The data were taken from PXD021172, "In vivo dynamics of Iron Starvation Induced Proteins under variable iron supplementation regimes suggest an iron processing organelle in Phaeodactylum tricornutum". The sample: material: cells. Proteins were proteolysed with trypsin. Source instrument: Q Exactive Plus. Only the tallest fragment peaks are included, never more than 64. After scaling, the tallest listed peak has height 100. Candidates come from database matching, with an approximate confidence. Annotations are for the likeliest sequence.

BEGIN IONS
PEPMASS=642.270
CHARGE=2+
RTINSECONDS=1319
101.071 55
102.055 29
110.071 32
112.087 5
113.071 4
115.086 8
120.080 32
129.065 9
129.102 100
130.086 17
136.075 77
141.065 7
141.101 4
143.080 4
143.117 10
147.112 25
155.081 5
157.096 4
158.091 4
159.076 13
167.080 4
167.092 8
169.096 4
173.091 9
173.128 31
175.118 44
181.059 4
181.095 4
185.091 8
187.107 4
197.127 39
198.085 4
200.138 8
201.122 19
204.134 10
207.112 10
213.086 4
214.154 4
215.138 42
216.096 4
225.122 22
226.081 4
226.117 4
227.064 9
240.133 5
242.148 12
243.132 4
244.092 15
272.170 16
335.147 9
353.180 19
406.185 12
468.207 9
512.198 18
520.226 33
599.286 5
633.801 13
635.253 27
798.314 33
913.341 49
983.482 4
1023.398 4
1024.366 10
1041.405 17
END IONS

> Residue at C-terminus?
Arginine, symbol R.

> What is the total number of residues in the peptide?
10 amino acid residues.

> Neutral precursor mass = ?
M = (m/z − 1.00728) × 2 = 1282.525 Da.

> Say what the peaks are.
imm. Y at 136.075, imm. Q at 101.071, y7 at 913.341, y1 at 175.118, a2 at 215.138, y4 at 520.226, y6 at 798.314, a1 at 102.055, y5 at 635.253, b2-H2O at 225.122, b3-H2O at 353.180, y8-H2O^2+ at 512.198, y8 at 1041.405, int QD at 244.092, y3 at 406.185, int LQ at 242.148, y8-NH3 at 1024.366, y2 at 335.147, b4-H2O at 468.207, imm. R-NH3 at 112.087, y1-NH3 at 158.091, int LQ-CO at 214.154, b2 at 243.132, y8-H2O at 1023.398, int QD-CO at 216.096

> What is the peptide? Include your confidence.
ELQDYDNAC(+57.02)R
P(correct): 99%
Other contenders: nothing close

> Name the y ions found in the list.
y1, y2, y3, y4, y5, y6, y7 and y8.

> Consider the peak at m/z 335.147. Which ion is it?
The peak at m/z 335.147 comes from y2, that is, the last 2 residues (CR), charge 1+.

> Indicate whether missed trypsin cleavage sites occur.
Zero missed sites.

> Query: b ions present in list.
b2.